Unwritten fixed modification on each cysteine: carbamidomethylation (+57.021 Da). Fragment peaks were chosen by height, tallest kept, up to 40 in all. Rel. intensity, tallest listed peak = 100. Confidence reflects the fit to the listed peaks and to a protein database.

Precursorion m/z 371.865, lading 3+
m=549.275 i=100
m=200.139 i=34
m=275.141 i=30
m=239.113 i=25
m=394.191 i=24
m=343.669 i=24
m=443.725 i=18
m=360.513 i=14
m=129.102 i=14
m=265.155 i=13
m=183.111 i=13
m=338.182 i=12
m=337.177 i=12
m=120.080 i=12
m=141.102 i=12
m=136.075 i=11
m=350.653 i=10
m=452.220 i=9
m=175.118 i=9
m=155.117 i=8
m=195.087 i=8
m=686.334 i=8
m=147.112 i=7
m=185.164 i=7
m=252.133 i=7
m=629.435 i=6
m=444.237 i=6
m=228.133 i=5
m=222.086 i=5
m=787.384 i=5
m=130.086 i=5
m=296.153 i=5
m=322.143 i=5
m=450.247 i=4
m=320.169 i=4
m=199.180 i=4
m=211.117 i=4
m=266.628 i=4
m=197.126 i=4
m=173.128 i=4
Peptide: NLVTHPNYR (prob. 0.99)
Mods: none
Molecular formula: C49H76N16O14
Theoretical neutral mass: 1112.5727 Da
Share of listed intensity explained: 65%
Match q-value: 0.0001
From protein: Piwi domain-containing protein (csr-1, H2KZD5)
Measured neutral mass: 1112.573 Da
Labelled peaks: 136.075 -> immonium Y, 175.118 -> y1, 200.139 -> a2, 211.117 -> int TH-CO, 228.133 -> b2, 239.113 -> int TH, 266.628 -> y4-NH3^2, 275.141 -> y4^2, 296.153 -> y7^3, 320.169 -> y2-H2O, 338.182 -> y2, 343.669 -> y5^2, 394.191 -> y6^2, 443.725 -> y7^2, 452.220 -> y3, 549.275 -> y4, 686.334 -> y5, 787.384 -> y6

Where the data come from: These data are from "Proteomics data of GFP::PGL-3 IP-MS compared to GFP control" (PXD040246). This one is from Caenorhabditis elegans. Sample conditions: material: embryos; treatment: heat stress (26 °C); extract: GFP-Trap immunoprecipitation. The peptides come from proteins digested with trypsin. How were the spectra acquired? On Orbitrap Exploris 480, using HCD.